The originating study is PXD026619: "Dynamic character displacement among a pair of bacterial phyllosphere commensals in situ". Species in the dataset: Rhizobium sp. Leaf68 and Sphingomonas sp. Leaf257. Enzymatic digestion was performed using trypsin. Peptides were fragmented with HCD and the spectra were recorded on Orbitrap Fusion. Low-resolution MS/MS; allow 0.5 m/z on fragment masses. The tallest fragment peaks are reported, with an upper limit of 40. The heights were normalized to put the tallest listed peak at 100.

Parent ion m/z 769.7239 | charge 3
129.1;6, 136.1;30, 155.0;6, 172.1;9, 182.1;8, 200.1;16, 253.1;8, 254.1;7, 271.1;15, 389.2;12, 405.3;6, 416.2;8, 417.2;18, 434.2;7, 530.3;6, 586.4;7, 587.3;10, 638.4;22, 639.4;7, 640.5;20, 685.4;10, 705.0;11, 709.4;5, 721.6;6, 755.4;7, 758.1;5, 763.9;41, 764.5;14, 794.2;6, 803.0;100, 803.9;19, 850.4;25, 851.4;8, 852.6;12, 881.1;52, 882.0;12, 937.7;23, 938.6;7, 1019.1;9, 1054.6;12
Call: QAAYIGVPVEGPFKPDHYRY
ID confidence: firm, 99%
Formula: C109H155N27O29; Calculated mass: 2306.1484 Da; Matched intensity: 81%; Bonds covered: 11 of 19; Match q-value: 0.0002; Measured neutral mass: 2306.150 Da; Order not shown by the fragments: Q1-A2, P8-V9, G11-K14, P15-D16, H17-R19
Labelled peaks: y13^2+ (803.0) | y15^2+ (881.1) | precursor-H2O^3+ (763.9) | imm(Y) (136.1) | y6 (850.4) | y16^2+ (937.7) | y4 (638.4) | y10^2+ (640.5) | b4-NH3 (417.2) | b2 (200.1) | b3 (271.1) | y18^2+ or b19-H2O^2+ (1054.6) | y14^2+ (852.6) | y11^2+ (705.0) | b6-NH3 (587.3) | b7-H2O (685.4) | a2 (172.1) | y17^2+ (1019.1) | y6 13C (851.4) | b4-H2O (416.2) | b3-H2O (253.1) | b4 (434.2) | b6-H2O (586.4) | y4 13C (639.4) | b5-NH3 (530.3) | b19^3+ (709.4)